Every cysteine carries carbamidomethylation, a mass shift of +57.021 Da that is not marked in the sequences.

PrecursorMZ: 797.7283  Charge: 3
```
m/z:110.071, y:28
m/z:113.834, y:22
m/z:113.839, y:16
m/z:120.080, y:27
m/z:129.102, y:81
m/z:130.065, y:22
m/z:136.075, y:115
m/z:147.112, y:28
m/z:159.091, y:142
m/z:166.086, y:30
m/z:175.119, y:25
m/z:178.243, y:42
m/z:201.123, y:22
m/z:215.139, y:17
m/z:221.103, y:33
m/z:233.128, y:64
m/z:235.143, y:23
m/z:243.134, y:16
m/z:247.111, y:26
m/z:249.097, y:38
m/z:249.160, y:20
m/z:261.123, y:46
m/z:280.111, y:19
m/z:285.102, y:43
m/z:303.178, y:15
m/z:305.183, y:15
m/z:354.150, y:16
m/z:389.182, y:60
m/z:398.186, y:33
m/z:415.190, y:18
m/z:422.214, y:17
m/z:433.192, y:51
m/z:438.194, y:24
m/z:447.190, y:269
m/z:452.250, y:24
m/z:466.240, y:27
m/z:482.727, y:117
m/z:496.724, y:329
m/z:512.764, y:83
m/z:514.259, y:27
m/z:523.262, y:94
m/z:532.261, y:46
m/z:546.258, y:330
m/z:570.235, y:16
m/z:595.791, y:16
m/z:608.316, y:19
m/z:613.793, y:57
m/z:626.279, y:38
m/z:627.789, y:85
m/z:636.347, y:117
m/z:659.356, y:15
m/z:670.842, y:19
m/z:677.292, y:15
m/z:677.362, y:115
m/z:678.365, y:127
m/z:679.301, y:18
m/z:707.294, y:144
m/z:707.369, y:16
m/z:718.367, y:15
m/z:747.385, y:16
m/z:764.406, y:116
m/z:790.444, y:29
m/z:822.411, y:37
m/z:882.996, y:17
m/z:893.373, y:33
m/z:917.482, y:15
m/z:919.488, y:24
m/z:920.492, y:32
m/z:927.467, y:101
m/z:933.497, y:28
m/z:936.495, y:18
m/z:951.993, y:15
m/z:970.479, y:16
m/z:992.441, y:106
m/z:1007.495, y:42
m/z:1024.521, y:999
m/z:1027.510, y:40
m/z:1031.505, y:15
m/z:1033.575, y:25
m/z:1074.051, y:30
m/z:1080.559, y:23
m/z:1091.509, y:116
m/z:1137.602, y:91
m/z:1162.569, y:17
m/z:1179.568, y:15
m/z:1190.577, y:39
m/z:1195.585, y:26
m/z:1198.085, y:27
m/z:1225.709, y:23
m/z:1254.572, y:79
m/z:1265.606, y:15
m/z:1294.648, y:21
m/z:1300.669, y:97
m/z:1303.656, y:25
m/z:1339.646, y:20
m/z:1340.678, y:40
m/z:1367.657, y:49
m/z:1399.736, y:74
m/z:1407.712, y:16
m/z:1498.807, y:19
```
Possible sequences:
1. M[+15.9949]HIGDHWVVYIPYQLGYGAR (prob. 99%)
Formula: C112H159N29O28S; Calculated mass: 2390.1630 Da; Precursor mass error: +0.0 ppm; Explained intensity: 70%; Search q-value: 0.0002; Precursor neutral mass: 2390.163 Da; Stretches of unproven order: M1-H2, G4-D5, G18-A19
Annotation:
mz,ion
110.071,imm. H
136.075,imm. Y
159.091,imm. W
175.119,y1
221.103,b2-CH4SO
233.128,int PY-CO
261.123,int PY
285.102,b2
303.178,y3
354.150,b6²⁺
389.182,int PYQ
398.186,b3
447.190,b7²⁺
466.240,y4
496.724,b8²⁺
512.764,y9²⁺
523.262,y5
546.258,b9²⁺
570.235,b5
627.789,b10²⁺
636.347,y6
679.301,a6
707.294,b6
747.385,y7-NH3
764.406,y7
893.373,b7
927.467,y8
992.441,b8
1007.495,y9-NH3
1024.521,y9
1027.510,b9-CH4SO
1091.509,b9
1137.602,y10
1190.577,b10-CH4SO
1254.572,b10
1300.669,y11
1303.656,b11-CH4SO
1367.657,b11
1399.736,y12
1498.807,y13

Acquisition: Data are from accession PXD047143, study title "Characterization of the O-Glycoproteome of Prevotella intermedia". Species of origin: Prevotella intermedia ATCC 25611 = DSM 20706. Experimental condition: strain: ATCC 25611. Digestion was done with trypsin. Fragmentation: HCD; instrument: Orbitrap Fusion Lumos.